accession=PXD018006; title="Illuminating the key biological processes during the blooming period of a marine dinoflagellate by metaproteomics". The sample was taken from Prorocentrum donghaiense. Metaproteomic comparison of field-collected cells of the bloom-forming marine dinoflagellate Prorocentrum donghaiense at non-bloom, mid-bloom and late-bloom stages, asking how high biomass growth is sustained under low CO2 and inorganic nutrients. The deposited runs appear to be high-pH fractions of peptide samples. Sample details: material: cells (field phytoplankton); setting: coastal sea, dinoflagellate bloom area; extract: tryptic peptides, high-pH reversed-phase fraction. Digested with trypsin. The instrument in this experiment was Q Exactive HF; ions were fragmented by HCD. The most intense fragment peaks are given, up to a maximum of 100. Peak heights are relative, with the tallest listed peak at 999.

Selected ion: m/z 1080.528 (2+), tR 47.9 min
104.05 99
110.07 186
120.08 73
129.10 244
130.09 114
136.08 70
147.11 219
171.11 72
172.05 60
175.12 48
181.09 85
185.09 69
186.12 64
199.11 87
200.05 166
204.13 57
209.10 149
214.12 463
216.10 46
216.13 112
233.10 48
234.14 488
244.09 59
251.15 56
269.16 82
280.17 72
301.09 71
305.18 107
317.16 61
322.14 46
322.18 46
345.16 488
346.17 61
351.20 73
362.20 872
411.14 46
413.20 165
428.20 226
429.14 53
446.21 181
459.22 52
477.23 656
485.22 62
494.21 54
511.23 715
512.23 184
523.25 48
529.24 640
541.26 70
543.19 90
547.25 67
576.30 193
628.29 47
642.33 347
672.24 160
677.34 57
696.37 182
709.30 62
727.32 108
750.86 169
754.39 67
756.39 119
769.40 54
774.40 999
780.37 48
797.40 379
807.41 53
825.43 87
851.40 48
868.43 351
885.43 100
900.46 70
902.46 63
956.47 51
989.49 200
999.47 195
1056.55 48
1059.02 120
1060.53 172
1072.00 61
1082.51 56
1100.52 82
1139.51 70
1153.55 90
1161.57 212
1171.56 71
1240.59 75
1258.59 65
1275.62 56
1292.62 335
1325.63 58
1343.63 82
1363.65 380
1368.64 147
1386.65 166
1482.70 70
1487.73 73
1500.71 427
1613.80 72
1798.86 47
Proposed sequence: [Carbamyl]-GLMTTIHAMTASQPTVDGASK
Conf.: more likely than not
Close rivals: n/a
Identified fragments: y1+ +K 147.11; y2+ +S 234.14; y3+ +A 305.18; y4+ +G 362.20; y5+ +D 477.23; y6+ +V 576.30; y7+ +T 677.34; y8+ +P 774.40; y9+ +Q 902.46; y10+ +S 989.49; y11+ +A 1060.53; y12+ +T 1161.57; y13+ +M 1292.62; y14+ +A 1363.65; y15+ +H 1500.71; y15++ 750.86; y16+ +I 1613.80; b2+ +[Carbamyl]-GL 214.12; b3+ +M 345.16; b4+ +T 446.21; b5+ +T 547.25; b7+ +IH 797.40; b8+ +A 868.43; b9+ +M 999.47; b10+ +T 1100.52; b11+ +A 1171.56; b12+ +S 1258.59; b13+ +Q 1386.65; b17+ 1798.86; y1-H2O+ 129.10; y1-NH3+ 130.09; y2-H2O+ 216.13; y5-H2O+ 459.22; y8-H2O+ 756.39; y9-NH3+ 885.43; y15-H2O+ 1482.70; b4-H2O+ 428.20; b5-H2O+ 529.24; b6-H2O+ 642.33; b10-H2O+ 1082.51; b11-H2O+ 1153.55; b12-H2O+ 1240.59; b13-H2O+ 1368.64; a2+ 186.12; a3+ 317.16; a7+ 769.40; p-NH3++ 1072.00; int. PT-CO 171.11; int. PT-H2O 181.09; int. PT 199.11; int. HA 209.10; int. SQ 216.10; int. MT 233.10; int. DGA 244.09; int. IH 251.15; int. PTVD 413.20; int. PTVDGA 541.26; immonium M 104.05; immonium H 110.07